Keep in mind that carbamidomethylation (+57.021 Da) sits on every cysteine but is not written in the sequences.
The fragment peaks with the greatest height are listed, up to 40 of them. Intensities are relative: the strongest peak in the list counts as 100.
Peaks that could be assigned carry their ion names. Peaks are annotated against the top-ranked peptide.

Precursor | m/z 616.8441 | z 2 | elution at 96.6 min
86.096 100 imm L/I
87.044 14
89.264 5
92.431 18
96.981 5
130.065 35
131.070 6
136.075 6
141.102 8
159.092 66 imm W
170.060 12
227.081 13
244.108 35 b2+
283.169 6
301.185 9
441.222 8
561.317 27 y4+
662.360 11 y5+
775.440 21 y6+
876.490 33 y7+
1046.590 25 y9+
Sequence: WGLTLTWLSR (0.99)
Elemental formula: C59H89N15O14; Intensity explained: 68%; Backbone bonds with an ion: 6 of 9; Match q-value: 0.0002; Measured neutral mass: 1231.674 Da; Residues the ladder does not order: W7-R10

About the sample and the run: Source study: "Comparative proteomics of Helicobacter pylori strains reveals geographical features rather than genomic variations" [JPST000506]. Conditions of this sample: organism: Helicobacter pylori. Enzyme used for proteolysis: trypsin.